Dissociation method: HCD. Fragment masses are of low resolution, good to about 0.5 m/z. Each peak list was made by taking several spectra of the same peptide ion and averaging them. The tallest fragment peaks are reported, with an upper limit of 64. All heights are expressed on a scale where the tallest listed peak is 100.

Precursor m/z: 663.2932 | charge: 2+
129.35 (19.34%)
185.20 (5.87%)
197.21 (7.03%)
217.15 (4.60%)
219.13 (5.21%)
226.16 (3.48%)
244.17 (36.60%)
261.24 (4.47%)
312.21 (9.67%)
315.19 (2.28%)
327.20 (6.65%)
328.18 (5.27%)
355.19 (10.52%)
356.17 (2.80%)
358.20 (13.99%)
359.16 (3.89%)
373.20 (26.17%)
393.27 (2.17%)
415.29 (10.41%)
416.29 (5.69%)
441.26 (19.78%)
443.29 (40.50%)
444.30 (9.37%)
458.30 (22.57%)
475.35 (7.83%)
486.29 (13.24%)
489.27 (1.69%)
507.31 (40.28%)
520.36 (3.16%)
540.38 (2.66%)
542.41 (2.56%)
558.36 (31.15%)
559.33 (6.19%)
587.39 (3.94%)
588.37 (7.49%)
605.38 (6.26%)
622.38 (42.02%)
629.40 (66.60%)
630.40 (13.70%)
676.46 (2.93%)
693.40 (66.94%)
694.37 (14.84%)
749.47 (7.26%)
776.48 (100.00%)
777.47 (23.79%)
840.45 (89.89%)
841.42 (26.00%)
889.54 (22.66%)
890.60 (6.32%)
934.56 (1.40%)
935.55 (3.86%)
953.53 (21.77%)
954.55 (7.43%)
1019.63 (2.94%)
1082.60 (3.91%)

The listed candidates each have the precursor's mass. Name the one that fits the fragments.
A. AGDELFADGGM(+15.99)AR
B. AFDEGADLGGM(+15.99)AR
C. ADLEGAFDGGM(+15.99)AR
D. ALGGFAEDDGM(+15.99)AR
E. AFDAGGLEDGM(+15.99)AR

AGDELFADGGM(+15.99)AR, option A. Number of matched b and y ions: 11 for A, 4 for B, 5 for C, 3 for D and 3 for E.

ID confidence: very high, 99%
Explained peaks: 226.16 = b3-H2O, 244.17 = b3, 355.19 = b4-H2O, 373.20 = b4, 393.27 = y3, 458.30 = a5, 486.29 = b5, 489.27 = y5-H2O, 507.31 = y5, 622.38 = y6, 693.40 = y7, 694.37 = y7 M+1, 840.45 = y8, 841.42 = y8 M+1, 935.55 = y9-H2O, 953.53 = y9, 954.55 = y9 M+1, 1082.60 = y10